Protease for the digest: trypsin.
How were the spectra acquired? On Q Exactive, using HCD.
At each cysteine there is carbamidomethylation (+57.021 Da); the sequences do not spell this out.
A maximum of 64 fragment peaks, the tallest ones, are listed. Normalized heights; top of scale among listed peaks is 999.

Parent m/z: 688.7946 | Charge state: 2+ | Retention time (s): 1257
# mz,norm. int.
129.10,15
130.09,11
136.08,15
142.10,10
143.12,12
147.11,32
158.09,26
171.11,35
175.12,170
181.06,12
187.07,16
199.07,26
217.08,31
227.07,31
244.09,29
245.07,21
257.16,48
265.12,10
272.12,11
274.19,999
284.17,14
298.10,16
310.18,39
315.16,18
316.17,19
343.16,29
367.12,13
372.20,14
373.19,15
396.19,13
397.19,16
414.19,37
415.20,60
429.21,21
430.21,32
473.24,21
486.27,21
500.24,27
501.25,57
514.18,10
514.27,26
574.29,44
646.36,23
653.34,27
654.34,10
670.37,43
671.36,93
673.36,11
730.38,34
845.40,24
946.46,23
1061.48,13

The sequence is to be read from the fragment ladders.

The precursor sits at m/z 688.7946 with charge 2+, so the neutral mass is 1375.575 Da.

y fragments, read from the C-terminus, starting with one water and one proton (19.018):
y1 147.11: +128.09 = K
y2 310.18: +163.07 = Y
y3 473.24: +163.06 = Y
y4 574.29: +101.05 = T
y5 673.36: +99.07 = V
y6 730.38: +57.02 = G
y7 845.40: +115.02 = D
y8 946.46: +101.06 = T
y9 1061.48: +115.02 = D
From the last y ion up to MH+: 315.10 = possibly E + W

Result: <gap 315.10>DTDGVTYYK, incomplete where a mass is shown.

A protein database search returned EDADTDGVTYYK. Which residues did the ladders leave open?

EDA accounts for the 315.10 gap (calc. 315.107).
The peptide's calculated mass is 1375.578 Da.

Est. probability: 99%
Peak annotations: {"574.29": "y4", "310.18": "y2", "730.38": "y6", "147.11": "y1", "217.08": "a2", "227.07": "b2-H2O", "845.40": "y7", "946.46": "y8", "473.24": "y3", "298.10": "b3-H2O", "129.10": "y1-H2O", "136.08": "immonium Y", "1061.48": "y9", "130.09": "y1-NH3", "673.36": "y5", "514.18": "b5-H2O"}